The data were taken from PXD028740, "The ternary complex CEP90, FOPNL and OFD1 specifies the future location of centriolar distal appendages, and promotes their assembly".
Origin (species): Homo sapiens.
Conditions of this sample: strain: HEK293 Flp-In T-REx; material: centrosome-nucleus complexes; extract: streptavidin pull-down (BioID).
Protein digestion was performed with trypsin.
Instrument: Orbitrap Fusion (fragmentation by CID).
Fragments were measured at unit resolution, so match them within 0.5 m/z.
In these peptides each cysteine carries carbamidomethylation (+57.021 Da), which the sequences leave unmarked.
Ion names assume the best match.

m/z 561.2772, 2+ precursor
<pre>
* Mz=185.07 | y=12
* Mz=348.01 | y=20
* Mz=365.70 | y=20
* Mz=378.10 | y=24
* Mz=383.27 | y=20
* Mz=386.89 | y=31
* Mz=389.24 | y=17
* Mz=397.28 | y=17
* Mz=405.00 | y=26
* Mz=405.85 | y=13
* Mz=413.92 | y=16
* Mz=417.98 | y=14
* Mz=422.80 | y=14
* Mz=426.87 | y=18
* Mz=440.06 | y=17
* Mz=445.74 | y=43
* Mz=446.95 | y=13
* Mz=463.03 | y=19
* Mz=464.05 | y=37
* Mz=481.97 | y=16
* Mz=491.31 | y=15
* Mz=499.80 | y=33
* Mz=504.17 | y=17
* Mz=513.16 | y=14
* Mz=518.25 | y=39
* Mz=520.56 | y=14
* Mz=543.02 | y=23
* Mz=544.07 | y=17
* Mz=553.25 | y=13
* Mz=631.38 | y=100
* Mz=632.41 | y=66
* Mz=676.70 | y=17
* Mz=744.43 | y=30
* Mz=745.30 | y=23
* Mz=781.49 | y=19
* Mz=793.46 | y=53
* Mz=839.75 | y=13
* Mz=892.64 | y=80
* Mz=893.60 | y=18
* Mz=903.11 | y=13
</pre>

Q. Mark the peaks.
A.
- b3, 378.10
- y3, 389.24
- b4, 491.31
- y4, 518.25
- y5, 631.38
- y6, 744.43

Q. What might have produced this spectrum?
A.
1. DDFILEVDR - very high